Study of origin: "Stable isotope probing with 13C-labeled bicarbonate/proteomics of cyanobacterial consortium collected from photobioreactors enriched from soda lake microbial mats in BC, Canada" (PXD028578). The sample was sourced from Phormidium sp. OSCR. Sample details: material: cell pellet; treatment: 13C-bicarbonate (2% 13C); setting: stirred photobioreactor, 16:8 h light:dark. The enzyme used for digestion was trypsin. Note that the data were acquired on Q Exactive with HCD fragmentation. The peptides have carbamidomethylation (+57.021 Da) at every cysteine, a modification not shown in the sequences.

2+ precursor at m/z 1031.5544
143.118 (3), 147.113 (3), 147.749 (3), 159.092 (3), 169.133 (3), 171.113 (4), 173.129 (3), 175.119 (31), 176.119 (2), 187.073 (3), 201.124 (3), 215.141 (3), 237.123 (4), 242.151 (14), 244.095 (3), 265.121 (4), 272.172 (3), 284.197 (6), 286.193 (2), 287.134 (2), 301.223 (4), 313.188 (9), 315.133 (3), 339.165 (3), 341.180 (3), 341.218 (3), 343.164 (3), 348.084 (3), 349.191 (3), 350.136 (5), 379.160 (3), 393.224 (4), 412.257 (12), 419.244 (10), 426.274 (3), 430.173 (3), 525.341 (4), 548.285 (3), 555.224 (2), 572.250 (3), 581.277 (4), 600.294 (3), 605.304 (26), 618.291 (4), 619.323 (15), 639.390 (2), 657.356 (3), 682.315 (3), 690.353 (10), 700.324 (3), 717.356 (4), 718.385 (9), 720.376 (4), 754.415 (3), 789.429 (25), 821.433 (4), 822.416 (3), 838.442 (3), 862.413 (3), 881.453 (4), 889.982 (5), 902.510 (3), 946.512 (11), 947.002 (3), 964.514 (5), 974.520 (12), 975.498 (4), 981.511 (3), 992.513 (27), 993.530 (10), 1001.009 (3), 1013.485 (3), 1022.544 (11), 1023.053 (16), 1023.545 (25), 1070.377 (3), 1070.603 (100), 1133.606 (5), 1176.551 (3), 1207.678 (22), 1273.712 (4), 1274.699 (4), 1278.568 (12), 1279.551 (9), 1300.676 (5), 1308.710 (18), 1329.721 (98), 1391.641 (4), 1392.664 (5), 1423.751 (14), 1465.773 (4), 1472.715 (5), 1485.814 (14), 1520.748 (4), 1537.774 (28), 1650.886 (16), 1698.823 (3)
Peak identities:
  175.119 y1 +R
  419.244 y3 +LM
  548.285 y4 +E
  619.323 y5 +A
  718.385 y6 +V
  789.429 y7 +A
  902.510 y8 +I
  1070.603 y10 +PA
  1207.678 y11 +H
  1308.710 y12 +T
  1423.751 y13 +D
  1537.774 y14 +N
  1650.886 y15 +L
  889.982 y16++ +Q
  946.512 y17++ +I
  171.113 b2 +VA
  284.197 b3 +I
  412.257 b4 +Q
  525.341 b5 +L
  639.390 b6 +N
  754.415 b7 +D
  992.513 b9 +TH
  1273.712 b12 +PAI
  1520.748 y14-NH3
  881.453 y16-NH3++
  838.442 b8-NH3
  974.520 b9-H2O
  975.498 b9-NH3
  143.118 a2
  1022.544 prec-H2O++
  1023.053 prec-NH3++
  242.151 internal IQ
  313.188 internal AIQ
  343.164 internal LND
  426.274 internal AIQL
Best hit: VAIQLNDTHPAIAVAELMR
Certainty: 0.90
Mods: none; Explained intensity: 54%; Cleavages seen: 15 of 18; Measured neutral mass: 2061.094 Da